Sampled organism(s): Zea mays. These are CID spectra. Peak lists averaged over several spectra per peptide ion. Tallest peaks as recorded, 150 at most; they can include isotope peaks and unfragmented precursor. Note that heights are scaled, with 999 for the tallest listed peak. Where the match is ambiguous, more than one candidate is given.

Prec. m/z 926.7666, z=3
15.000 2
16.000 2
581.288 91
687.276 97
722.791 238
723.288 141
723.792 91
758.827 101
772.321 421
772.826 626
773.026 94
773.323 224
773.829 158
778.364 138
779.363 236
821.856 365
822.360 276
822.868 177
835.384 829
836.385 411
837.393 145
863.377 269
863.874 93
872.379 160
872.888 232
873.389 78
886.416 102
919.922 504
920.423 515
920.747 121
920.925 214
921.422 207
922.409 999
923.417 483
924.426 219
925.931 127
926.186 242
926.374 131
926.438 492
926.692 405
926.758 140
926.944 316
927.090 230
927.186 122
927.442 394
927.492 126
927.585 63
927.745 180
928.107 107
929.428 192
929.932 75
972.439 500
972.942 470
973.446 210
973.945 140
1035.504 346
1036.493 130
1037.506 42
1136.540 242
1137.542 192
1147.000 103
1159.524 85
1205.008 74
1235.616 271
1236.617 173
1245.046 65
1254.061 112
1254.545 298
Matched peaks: 687.276 -> b13²⁺, 722.791 -> b14²⁺, 723.288 -> b14²⁺+i, 723.792 -> b14²⁺+2i, 772.321 -> b15²⁺, 772.826 -> b15²⁺+i, 773.323 -> b15²⁺+2i, 773.829 -> b15²⁺+3i, 778.364 -> y6, 821.856 -> b16²⁺, 822.360 -> b16²⁺+i, 822.868 -> b16²⁺+2i, 835.384 -> y7, 836.385 -> y7+i, 837.393 -> y7+2i, 863.377 -> b17-H2O²⁺, 863.874 -> b17-H2O²⁺+i, 872.379 -> b17²⁺, 872.888 -> b17²⁺+i, 873.389 -> b17²⁺+2i, 919.922 -> b18-H2O²⁺, 920.423 -> b18-H2O²⁺+i, 920.925 -> b18-H2O²⁺+2i, 921.422 -> b18-H2O²⁺+3i, 922.409 -> y8, 923.417 -> y8+i, 924.426 -> y8+2i, 926.758 -> precursor³⁺, 927.090 -> precursor³⁺+i, 972.439 -> b19²⁺, 972.942 -> b19²⁺+i, 973.446 -> b19²⁺+2i, 973.945 -> b19²⁺+3i, 1035.504 -> y9, 1036.493 -> y9+i, 1037.506 -> y9+2i, 1136.540 -> y10, 1137.542 -> y10+i, 1147.000 -> b22²⁺, 1235.616 -> y11, 1236.617 -> y11+i, 1245.046 -> b24-H2O²⁺, 1254.061 -> b24²⁺, 1254.545 -> b24²⁺+i
Best hit: KWPGSSEDANDDAAVVTISGYEDVPR
Probability correct: 0.90
Elemental formula: C119H180N32O45
Explained intensity: 76%
Bond coverage: 10 of 25